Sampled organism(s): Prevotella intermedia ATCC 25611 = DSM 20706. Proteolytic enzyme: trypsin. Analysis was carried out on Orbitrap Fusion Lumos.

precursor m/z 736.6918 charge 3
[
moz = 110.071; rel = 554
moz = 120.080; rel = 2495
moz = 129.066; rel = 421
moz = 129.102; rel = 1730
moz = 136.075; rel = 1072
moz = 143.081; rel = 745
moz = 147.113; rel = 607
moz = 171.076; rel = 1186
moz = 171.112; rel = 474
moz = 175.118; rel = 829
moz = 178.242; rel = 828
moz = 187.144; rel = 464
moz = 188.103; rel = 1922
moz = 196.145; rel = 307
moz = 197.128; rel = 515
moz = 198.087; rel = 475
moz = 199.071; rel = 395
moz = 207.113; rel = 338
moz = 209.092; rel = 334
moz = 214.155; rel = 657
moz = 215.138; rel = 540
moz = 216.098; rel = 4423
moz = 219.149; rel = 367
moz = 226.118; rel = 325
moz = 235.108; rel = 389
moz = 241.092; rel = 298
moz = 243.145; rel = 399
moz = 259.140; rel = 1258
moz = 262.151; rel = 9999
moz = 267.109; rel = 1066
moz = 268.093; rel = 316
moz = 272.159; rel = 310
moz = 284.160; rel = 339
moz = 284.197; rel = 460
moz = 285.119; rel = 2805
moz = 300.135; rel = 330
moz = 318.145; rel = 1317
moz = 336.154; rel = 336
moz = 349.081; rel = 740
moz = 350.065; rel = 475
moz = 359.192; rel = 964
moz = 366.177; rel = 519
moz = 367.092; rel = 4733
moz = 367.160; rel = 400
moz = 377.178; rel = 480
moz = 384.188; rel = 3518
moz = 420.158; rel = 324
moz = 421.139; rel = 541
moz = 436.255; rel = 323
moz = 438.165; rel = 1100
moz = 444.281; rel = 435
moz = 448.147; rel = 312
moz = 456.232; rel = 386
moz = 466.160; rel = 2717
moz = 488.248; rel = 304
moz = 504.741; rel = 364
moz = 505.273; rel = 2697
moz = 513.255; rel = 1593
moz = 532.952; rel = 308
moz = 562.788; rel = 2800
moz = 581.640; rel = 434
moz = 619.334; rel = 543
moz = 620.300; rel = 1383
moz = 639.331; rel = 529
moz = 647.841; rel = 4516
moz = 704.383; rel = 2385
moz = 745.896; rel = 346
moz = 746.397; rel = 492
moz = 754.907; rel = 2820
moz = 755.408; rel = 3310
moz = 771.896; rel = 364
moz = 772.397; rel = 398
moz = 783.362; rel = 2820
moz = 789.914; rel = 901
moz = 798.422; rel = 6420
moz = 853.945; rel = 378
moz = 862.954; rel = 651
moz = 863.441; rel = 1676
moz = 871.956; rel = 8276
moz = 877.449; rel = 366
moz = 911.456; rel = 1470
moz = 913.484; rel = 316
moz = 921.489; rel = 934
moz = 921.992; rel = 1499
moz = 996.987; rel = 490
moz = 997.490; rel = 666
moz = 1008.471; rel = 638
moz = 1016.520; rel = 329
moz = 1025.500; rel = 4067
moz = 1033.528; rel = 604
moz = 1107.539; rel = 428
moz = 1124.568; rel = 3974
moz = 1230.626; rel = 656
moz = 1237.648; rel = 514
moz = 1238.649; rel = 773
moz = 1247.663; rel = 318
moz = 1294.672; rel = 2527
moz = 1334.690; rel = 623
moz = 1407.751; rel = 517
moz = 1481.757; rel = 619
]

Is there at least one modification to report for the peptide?
Yes, record trioxidation on C3.

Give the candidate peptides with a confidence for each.
* NTC(+47.98)VFSTLGIVNKYDKDSR (90%)

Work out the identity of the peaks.
262.151 [y2] | 871.956 [y15^2] | 798.422 [y14^2] | 367.092 [b3] | 647.841 [y11^2] | 216.098 [b2] | 1025.500 [y8] | 1124.568 [y9] | 755.408 [y13^2 13C] | 754.907 [y13^2] | 783.362 [y6] | 562.788 [y9^2] | 466.160 [b4] | 505.273 [y4] | 1294.672 [y11] | 120.080 [imm(F)] | 704.383 [y12^2] | 188.103 [a2] | 863.441 [y15-NH3^2] | 513.255 [y8^2] | 921.992 [y16^2 13C] | 911.456 [y7] | 620.300 [y5] | 318.145 [FST-H2O internal] | 438.165 [a4] | 136.075 [imm(Y)] | 359.192 [STLG internal] | 921.489 [y16^2] | 789.914 [y14-NH3^2] | 175.118 [y1] | 1238.649 [y10 13C] | 349.081 [b3-H2O] | 997.490 [y17^2 13C] | 862.954 [y15-H2O^2] | 1008.471 [y8-NH3] | 619.334 [y10^2] | 215.138 [TL internal] | 639.331 [y11-NH3^2] | 1407.751 [y12] | 197.128 [TL-H2O internal] | 1237.648 [y10] | 746.397 [y13-NH3^2] | 996.987 [y17^2] | 377.178 [y3] | 198.087 [b2-H2O] | 350.065 [b3-NH3] | 171.112 [LG internal] | 187.144 [TL-CO internal] | 284.197 [LGI internal] | 1107.539 [y9-NH3] | 243.145 [NK internal] | 199.071 [b2-NH3] | 235.108 [FS internal] | 456.232 [y7^2] | 504.741 [y8-NH3^2] | 745.896 [y13-H2O^2] | 207.113 [FS-CO internal] | 336.154 [FST internal] | 448.147 [b4-H2O] | 272.159 [TLG internal] | 488.248 [y4-NH3]

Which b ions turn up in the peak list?
b2, b3 and b4.

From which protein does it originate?
Hemin-binding protein (PIOMA14_I_1548, A0A0S3UKL2), residues 438 to 456 (other genes whose proteins hold it: 8).

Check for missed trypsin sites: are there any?
The peptide has 2, after K13 and K16.

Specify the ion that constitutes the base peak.
m/z 262.151 is labelled y2, which refers to the last 2 residues (SR), charge 1+.